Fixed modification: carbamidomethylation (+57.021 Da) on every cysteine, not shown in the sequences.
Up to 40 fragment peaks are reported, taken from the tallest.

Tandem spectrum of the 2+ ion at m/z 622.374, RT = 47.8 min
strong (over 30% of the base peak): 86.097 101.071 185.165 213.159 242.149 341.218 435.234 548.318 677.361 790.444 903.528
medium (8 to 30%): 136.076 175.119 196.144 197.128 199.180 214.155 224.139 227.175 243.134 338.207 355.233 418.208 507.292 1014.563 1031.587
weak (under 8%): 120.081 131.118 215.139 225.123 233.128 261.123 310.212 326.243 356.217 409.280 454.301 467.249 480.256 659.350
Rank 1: VLQLLELPYR 0.99
Molecular formula: C59H98N14O15 | Share of listed intensity explained: 93% | Cleavages seen: 7 of 9 | Source protein: Serine--tRNA ligase (serS, B6ENN5) | Residues: 320-329 | Organism: Aliivibrio salmonicida | Neutral mass: 1242.733 Da | Order not fixed by the main ion series: V1-L2, P8-Y9
Peak assignments:
86.097	Imm-L/I
101.071	Imm-Q
136.076	Imm-Y
175.119	y1
185.165	a2
199.180	internal LL-CO
213.159	b2
214.155	internal LQ-CO
215.139	internal LE-CO
225.123	internal LE-H2O
227.175	internal LL
233.128	internal PY-CO
242.149	internal LQ
243.134	internal LE
261.123	internal PY
338.207	internal LLE-H2O
341.218	b3
355.233	internal LQL
356.217	internal LLE
418.208	y3-NH3
435.234	y3
454.301	b4
507.292	y8-H2O(2+)
548.318	y4
659.350	y5-H2O
677.361	y5
790.444	y6
903.528	y7
1014.563	y8-NH3
1031.587	y8

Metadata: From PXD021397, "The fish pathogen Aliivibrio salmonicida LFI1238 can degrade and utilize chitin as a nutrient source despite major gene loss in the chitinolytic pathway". Derived from Aliivibrio salmonicida LFI1238. Sample conditions: strain: LFI1238; medium: minimal medium with 1% beta-chitin as sole carbon source; time: mid-exponential phase. Protease: trypsin. Instrument and fragmentation method: Q Exactive, HCD.